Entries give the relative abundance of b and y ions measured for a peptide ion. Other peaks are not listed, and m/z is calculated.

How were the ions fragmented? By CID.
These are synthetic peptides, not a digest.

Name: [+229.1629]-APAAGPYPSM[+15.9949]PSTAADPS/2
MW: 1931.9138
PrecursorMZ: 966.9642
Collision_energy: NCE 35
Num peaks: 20
301.207 40 b1
469.297 80 b3
540.334 120 b4
561.251 80 y6
597.356 80 b5
694.409 80 b6
745.336 400 y8
857.472 999 b7
892.372 120 y9
1041.557 80 b9
1076.456 520 y11
1188.592 640 b10
1372.677 80 b12
1393.594 80 y14
1464.631 80 y15
1473.724 80 b13
1544.762 80 b14
1615.799 120 b15
1632.721 40 y17
1730.826 280 b16

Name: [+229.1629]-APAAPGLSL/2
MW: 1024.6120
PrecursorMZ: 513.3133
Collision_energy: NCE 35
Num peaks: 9
219.134 70 y2
332.218 10 y3
398.260 999 b2
469.297 50 b3
486.292 400 y5
540.334 480 b4
557.329 20 y6
694.409 30 b6
807.493 150 b7

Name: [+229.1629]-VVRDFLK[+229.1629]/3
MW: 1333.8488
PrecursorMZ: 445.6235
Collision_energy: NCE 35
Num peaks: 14
245.184 20 y2++
292.708 190 b3++
318.718 10 y3++
329.239 110 b1
350.221 779 b4++
376.276 839 y1
423.755 140 b5++
428.307 170 b2
480.297 150 b6++
489.360 999 y2
503.816 120 y6++
636.428 420 y3
699.435 30 b4
751.455 120 y4

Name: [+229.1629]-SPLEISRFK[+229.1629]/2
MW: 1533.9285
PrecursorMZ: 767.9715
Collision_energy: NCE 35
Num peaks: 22
317.202 330 b1
376.276 230 y1
383.742 30 y4++
414.255 20 b2
440.284 70 y5++
504.806 20 y6++
506.803 100 b7++
523.344 230 y2
527.339 100 b3
561.348 20 y7++
580.337 60 b8++
609.874 539 y8++
656.382 529 b4
679.445 80 y3
769.466 10 b5
856.498 50 b6
879.561 440 y5
1008.604 110 y6
1012.599 140 b7
1121.688 50 y7
1159.667 90 b8
1218.741 999 y8